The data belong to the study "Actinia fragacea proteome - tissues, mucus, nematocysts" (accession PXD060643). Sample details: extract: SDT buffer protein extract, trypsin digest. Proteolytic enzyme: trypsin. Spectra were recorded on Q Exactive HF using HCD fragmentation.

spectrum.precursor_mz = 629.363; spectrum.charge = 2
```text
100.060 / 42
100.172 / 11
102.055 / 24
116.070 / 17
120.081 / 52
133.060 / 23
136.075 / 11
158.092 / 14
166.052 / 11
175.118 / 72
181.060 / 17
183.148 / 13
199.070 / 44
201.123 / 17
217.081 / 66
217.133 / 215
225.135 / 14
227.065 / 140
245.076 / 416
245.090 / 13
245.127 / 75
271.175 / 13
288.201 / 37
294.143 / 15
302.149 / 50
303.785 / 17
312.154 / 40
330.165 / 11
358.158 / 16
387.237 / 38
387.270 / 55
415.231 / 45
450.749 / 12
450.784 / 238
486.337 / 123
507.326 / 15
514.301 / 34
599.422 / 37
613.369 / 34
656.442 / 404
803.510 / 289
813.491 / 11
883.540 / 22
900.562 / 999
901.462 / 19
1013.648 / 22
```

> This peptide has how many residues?
It contains 11 residues.

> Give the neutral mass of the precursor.
1256.711 Da. Working: subtract the proton mass 1.00728 from the m/z, then multiply by 2.

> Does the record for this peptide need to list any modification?
No, none to report.

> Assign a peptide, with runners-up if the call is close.
- EDIPFGLVVIR (0.99)

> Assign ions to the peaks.
y1	175.118
y2	288.201
y3	387.270
y4	486.337
y5	599.422
y6	656.442
y7	803.510
y8	900.562
y8^2+	450.784
y9	1013.648
y9^2+	507.326
b2	245.076
b3	358.158
y1-NH3	158.092
y2-NH3	271.175
y8-NH3	883.540
b2-H2O	227.065
a1	102.055
a2	217.081
a3	330.165
internal PF-CO	217.133
internal PF	245.127
internal PFG	302.149
internal IPFG	415.231
internal PFGLV	514.301
internal PFGLVV	613.369
Imm-F	120.081

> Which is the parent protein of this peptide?
Tauropine dehydrogenase-like (LOC116298753, A0A6P8I762, Actinia tenebrosa), residues 336 to 346; the same sequence is also encoded elsewhere (other genes: 2).

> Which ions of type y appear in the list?
y1, y2, y3, y4, y5, y6, y7, y8 and y9.